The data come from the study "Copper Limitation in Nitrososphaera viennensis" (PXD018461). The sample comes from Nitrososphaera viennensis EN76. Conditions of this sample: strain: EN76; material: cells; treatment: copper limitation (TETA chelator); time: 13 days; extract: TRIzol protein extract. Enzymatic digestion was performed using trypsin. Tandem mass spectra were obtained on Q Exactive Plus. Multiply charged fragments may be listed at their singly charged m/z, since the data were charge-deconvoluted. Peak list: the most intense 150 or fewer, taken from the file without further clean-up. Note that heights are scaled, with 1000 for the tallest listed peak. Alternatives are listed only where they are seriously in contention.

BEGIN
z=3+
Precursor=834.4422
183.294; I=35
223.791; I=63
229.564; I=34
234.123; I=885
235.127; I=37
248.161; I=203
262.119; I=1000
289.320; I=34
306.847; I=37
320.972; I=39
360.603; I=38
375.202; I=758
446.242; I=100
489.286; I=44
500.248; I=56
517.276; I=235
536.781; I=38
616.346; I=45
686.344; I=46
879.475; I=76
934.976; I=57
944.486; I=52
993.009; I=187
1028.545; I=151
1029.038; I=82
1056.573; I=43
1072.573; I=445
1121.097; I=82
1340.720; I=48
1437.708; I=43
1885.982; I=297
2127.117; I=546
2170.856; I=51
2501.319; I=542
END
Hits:
1. NFIAAVQGKENSAVPARDATNVTK [strong, 90%]
Modifications: none | Molecular formula: C107H177N33O36 | Monoisotopic mass: 2500.3034 Da | Bond coverage: 9 of 23 | Source protein: Putative oxidoreductase domain protein (NVIE_007640, A0A060HHE6) | Organism: Nitrososphaera viennensis | Order not shown by the fragments: N1-F2, G8-V14, P15-D18, A19-V22, T23-K24
Annotation: 262.119 b2+; 234.123 a2+; 375.202 b3+; 2127.117 y21+; 2501.319 parent+; 1072.573 y10+; 1885.982 y18+; 517.276 b5+; 248.161 y2+; 993.009 y19++; 1028.545 y20++; 446.242 b4+; 1029.038 y20++ 13C; 879.475 y17++; 934.976 b18++; 500.248 b5-NH3+; 616.346 b6+; 489.286 a5+; 235.127 a2+ 13C